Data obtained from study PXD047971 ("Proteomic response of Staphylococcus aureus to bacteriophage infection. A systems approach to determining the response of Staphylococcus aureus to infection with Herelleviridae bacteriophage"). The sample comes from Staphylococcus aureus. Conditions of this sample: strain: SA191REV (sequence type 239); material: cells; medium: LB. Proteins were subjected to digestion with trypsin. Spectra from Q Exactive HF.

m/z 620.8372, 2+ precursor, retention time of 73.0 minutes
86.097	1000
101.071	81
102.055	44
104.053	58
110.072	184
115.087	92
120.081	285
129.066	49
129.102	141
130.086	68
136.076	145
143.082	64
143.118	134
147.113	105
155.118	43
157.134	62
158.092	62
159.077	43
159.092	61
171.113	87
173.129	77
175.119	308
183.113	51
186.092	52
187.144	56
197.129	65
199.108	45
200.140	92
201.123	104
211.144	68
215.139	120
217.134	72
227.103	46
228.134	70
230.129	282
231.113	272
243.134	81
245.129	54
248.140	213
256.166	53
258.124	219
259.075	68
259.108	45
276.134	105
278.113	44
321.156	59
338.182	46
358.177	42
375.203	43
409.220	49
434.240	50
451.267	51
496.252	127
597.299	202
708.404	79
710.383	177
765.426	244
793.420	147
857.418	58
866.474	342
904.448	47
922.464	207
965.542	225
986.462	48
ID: QFVTGGSILYR 0.99
Modifications: none; Calculated monoisotopic mass: 1239.6612 Da; Precursor error: -1.1 ppm; Matched intensity: 51%; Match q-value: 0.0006; Termini: one end was not made by the enzyme
Matched peaks: 86.097: Imm-L/I; 866.474: y8+; 175.119: y1+; 120.081: Imm-F; 765.426: y7+; 965.542: y9+; 258.124: b2-H2O+; 248.140: a2+; 136.076: Imm-Y; 276.134: b2+; 201.123: internal VT; 101.071: a1+; 708.404: y6+; 173.129: internal VT-CO; 158.092: y1-NH3+; 321.156: y2-NH3+; 451.267: y3+; 183.113: internal VT-H2O; 434.240: y3-NH3+; 338.182: y2+; 259.108: b2-NH3+; 159.077: internal TG; 375.203: b3+; 358.177: b3-NH3+